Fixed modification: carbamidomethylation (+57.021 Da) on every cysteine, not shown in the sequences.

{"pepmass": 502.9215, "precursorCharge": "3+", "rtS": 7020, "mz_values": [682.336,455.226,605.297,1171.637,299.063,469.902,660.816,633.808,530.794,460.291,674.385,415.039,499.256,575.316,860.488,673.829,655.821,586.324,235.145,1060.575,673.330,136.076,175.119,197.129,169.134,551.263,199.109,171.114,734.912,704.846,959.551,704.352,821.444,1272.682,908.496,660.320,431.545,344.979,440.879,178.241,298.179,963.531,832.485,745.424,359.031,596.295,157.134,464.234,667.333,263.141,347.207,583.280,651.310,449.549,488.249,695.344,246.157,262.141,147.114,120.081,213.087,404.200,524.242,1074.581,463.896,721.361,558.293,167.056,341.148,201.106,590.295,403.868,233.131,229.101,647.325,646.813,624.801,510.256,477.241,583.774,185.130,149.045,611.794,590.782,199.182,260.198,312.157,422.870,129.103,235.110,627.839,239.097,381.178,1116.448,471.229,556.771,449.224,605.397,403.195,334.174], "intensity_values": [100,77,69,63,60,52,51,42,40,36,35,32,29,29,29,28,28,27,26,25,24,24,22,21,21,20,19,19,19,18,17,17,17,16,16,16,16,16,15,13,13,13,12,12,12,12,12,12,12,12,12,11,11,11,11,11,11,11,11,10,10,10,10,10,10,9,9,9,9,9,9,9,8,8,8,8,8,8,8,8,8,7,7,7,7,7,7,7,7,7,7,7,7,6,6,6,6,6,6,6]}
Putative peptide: VPTPDVSVVDLTAR plus a calcium ion in place of two protons (+37.947 Da), site not determined
Conf.: 90%
Observed mass: 1505.743 Da
Labelled peaks: 169.134 a2, 175.119 y1, 197.129 b2, 246.157 y2, 298.179 b3, 347.207 y3, 403.868 y11+++, 404.200 y11+++ isotope, 460.291 y4, 469.902 y13+++, 556.771 y10++, 558.293 y5-NH3, 575.316 y5, 596.295 y11-H2O++, 605.297 y11++, 646.813 y12-H2O++, 655.821 y12++, 674.385 y6, 695.344 y13-H2O++, 704.352 y13++, 860.488 y8, 959.551 y9

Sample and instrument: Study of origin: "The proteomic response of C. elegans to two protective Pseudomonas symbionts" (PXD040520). Organism of origin: Caenorhabditis elegans. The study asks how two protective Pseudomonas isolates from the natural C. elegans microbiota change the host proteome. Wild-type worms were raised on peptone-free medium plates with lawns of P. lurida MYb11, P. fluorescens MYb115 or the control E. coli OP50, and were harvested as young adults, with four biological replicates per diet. About 1,500 worms per replicate were lysed with SDS/guanidinium buffer, sonicated with glass beads, reduced, alkylated and digested by SP3. Label-free DDA HCD nanoLC-MS/MS used a 2 h gradient on a 50 cm C18 column with an Orbitrap Fusion Lumos. The sample: material: whole body; genotype: wild type; treatment: Pseudomonas lurida MYb11; time: 12 h post L4 (young adult); medium: peptone-free medium plates. The protease here was trypsin. Instrument used: Orbitrap Fusion Lumos. Fragmentation used: HCD.